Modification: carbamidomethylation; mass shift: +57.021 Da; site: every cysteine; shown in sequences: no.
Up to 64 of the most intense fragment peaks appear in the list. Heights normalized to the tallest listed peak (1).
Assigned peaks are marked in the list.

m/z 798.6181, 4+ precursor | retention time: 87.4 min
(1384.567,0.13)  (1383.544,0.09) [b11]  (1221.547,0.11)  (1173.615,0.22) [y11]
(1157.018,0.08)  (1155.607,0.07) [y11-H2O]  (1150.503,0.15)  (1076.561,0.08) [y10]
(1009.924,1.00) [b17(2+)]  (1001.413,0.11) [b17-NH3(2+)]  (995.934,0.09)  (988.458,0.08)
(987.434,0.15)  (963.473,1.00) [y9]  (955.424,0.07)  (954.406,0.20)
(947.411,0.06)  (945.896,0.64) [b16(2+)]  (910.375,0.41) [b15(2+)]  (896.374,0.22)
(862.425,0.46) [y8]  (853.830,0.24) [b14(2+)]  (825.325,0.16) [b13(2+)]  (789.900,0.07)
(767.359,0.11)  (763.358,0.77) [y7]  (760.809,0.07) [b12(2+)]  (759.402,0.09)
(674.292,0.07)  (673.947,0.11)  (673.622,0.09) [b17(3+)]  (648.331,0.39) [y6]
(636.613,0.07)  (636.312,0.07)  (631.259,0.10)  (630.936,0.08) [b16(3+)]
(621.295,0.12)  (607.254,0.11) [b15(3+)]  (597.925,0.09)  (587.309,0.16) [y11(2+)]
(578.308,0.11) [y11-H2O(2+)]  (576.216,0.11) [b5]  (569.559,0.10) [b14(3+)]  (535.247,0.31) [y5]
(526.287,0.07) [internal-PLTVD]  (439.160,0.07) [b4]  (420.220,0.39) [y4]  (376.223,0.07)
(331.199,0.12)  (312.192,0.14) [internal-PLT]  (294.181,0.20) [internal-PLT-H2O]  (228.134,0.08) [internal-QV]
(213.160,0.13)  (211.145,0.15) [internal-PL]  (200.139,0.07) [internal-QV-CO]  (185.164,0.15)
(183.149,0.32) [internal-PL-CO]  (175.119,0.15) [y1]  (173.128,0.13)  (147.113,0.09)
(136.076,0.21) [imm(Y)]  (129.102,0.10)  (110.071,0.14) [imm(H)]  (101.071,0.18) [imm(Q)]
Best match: GDEHHYQCQVEHEGLAQPLTVDLDSSAR
ID confidence: 99%
PTMs: only the fixed ones
Molecular formula: C133H203N41O49S
Error: +1.8 ppm
Bond coverage: 17 of 27
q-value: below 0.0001
Measured neutral mass: 3190.443 Da
Order not fixed by the main ion series: G1-H4, Y6-E11, S25-A27
Probably co-isolated: VLYAYGYYTGDPSK (2+, m/z 798.88): y1 147.113, b2 213.160, y3 331.199, b3 376.223, y7 767.359, y10 1150.503, y11 1221.547

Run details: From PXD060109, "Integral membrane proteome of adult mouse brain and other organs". organism=Mus musculus. Conditions of this sample: genotype: wild type; material: spleen; extract: integral membrane fraction (carbonate-extracted); time: adult. Enzyme used for proteolysis: trypsin.